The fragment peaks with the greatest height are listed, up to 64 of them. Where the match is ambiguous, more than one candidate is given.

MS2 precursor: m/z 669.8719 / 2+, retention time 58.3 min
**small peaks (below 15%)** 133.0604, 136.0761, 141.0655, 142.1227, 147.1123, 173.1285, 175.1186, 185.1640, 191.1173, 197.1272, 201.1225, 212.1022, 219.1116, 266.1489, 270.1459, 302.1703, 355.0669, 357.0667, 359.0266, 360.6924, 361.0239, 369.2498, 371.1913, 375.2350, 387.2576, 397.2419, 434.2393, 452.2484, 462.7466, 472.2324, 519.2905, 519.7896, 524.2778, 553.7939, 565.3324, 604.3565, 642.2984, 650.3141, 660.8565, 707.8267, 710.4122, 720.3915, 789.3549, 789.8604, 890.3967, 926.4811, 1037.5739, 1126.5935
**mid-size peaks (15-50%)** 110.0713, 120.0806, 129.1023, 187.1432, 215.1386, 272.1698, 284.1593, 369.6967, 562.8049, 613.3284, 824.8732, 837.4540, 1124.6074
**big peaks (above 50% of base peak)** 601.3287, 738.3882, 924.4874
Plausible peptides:
1) LTSISVHPELSR, 0.99
Calculated mass: 1337.7303 Da
Precursor error: -0.8 ppm
Taxon: Bacillus atrophaeus
Order not fixed by the main ion series: P8-E9, L10-S11
Peak labels: 110.0713 is Imm-H; 173.1285 is int SI-CO; 175.1186 is y1; 187.1432 is a2; 197.1272 is b2-H2O; 201.1225 is int SI; 215.1386 is b2; 284.1593 is b3-H2O; 302.1703 is b3; 360.6924 is y6-H2O++; 369.6967 is y6++; 375.2350 is y3; 397.2419 is b4-H2O; 462.7466 is y8++; 519.2905 is y9++; 519.7896 is y9++ isotope; 562.8049 is y10++; 601.3287 is y5; 613.3284 is y11++; 738.3882 is y6; 837.4540 is y7; 924.4874 is y8; 1037.5739 is y9; 1124.6074 is y10

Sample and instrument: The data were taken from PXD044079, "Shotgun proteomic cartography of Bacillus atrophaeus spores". The sample analysed here came from Bacillus atrophaeus ATCC 9372. Sample conditions: strain: ATCC 9372; material: spores; extract: SDS-PAGE single band, trypsin digest. Protease: trypsin. These spectra were measured on Q Exactive HF.